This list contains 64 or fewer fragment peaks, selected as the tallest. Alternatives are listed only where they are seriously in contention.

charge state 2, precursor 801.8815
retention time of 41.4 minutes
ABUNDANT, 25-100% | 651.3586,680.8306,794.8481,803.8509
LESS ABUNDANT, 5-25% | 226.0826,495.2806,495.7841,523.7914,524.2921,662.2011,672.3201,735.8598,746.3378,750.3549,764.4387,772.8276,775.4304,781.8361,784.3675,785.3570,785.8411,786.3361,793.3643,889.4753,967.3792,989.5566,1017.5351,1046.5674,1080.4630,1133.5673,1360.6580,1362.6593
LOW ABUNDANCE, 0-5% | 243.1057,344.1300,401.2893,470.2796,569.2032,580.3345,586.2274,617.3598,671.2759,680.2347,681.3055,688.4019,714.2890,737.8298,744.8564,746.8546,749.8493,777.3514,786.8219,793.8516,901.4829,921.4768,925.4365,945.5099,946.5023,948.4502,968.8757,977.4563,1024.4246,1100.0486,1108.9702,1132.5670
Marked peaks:
401.2893,y3
617.3598,y5
688.4019,y6
775.4304,y7
889.4753,y8
1017.5351,y9
1132.5670,y10
1360.6580,y12
680.8306,y12(2+)
744.8564,y13(2+)
243.1057,b2
586.2274,b5
714.2890,b6
672.3201,y12-NH3(2+)
735.8598,y13-H2O(2+)
226.0826,b2-NH3
569.2032,b5-NH3
793.3643,parent-NH3(2+)
344.1300,int(PMD)
Match: NQPMDQNSATDLIR (99%)
PTMs: none
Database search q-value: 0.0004
Measured neutral mass: 1601.748 Da
Order not shown by the fragments: P3-M4, T10-D11, L12-R14

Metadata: Derived from Adineta vaga. The sample: material: whole animal soluble protein extract. Protein cleavage by trypsin. Mass spectrometer used: timsTOF Pro.